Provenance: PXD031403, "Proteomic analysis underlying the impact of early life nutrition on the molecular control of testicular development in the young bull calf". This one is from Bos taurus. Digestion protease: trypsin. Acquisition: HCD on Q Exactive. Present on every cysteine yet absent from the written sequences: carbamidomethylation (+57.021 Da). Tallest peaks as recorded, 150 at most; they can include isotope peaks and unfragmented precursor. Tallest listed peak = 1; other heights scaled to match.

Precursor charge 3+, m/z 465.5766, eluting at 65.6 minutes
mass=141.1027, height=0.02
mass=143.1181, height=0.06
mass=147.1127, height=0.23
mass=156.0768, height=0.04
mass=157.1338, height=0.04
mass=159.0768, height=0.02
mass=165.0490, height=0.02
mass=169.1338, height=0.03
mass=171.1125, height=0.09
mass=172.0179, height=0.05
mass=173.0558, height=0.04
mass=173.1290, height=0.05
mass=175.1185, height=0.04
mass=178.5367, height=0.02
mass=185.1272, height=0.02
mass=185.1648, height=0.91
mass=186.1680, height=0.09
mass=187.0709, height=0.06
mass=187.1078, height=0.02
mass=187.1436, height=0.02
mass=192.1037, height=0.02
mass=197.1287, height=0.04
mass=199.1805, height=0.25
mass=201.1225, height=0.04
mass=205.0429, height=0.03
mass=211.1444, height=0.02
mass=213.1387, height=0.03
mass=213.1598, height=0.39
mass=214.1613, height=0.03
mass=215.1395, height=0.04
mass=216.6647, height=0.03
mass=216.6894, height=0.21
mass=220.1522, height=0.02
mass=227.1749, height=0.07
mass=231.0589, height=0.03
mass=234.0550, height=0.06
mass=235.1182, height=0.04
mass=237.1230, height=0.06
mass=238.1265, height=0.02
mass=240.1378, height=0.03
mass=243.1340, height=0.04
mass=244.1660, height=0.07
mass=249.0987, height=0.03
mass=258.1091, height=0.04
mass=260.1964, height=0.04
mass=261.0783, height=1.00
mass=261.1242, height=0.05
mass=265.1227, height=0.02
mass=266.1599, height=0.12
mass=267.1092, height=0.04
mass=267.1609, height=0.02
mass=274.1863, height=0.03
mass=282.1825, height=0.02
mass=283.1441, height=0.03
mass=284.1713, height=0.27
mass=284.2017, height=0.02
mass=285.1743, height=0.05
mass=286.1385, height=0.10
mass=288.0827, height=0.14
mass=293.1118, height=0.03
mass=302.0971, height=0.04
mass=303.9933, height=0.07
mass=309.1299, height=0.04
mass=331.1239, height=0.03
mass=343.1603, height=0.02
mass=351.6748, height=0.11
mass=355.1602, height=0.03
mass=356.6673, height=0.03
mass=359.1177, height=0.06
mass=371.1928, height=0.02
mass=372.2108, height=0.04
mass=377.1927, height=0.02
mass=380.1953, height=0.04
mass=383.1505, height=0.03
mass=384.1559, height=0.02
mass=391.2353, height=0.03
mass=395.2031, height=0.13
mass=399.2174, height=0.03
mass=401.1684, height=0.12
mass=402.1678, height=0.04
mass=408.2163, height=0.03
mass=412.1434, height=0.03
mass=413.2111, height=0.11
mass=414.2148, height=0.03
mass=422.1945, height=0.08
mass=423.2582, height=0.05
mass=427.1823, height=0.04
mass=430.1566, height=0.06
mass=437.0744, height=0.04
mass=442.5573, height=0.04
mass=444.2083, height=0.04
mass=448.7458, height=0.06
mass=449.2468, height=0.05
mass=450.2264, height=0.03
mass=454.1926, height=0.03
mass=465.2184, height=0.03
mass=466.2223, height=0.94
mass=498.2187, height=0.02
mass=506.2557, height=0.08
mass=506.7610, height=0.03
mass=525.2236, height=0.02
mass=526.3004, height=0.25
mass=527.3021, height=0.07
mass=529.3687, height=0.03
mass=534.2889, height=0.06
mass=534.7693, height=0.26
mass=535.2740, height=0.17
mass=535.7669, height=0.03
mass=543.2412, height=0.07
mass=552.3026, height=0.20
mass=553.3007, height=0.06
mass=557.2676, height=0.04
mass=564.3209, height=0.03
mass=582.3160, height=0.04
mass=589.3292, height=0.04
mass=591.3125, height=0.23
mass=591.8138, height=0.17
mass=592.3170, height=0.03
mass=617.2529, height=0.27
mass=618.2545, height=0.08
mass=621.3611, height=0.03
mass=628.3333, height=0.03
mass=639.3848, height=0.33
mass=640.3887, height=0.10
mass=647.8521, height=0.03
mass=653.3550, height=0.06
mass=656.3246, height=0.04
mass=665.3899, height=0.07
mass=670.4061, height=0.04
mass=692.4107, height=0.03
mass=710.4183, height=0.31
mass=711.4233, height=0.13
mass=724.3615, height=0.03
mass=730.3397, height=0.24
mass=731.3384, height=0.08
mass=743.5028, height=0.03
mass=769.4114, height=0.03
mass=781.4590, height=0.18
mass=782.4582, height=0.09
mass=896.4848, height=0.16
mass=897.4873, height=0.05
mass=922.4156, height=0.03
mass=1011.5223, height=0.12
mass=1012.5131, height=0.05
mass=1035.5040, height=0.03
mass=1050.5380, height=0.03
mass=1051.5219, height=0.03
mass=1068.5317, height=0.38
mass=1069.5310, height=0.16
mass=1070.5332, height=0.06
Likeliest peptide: SEREDLIEYLK - 90%
Modified residues: none | Theoretical neutral mass: 1393.7089 Da | Precursor error: -0.7 ppm | Backbone bonds with an ion: 6 of 10 | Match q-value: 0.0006 | Protein's organism: Bos taurus | Observed mass: 1393.708 Da | Stretches of unproven order: S1-D5
Matched peaks:
* 147.1127 = y(1)
* 260.1964 = y(2)
* 309.1299 = b(5)++
* 356.6673 = b(6)-H2O++
* 413.2111 = b(7)-H2O++
* 423.2582 = y(3)
* 534.2889 = y(4)-H2O
* 552.3026 = y(4)
* 553.3007 = y(4) isotope
* 617.2529 = b(5)
* 618.2545 = b(5) isotope
* 665.3899 = y(5)
* 730.3397 = b(6)
* 731.3384 = b(6) isotope
Apparently also in the isolation window: VLLGDDAALLEHK (3+, m/z 465.26): b(2) 213.1598, y(2) 284.1713, y(4) 526.3004, y(5) 639.3848, y(6) 710.4183, y(7) 781.4590, y(8) 896.4848, y(10) 1068.5317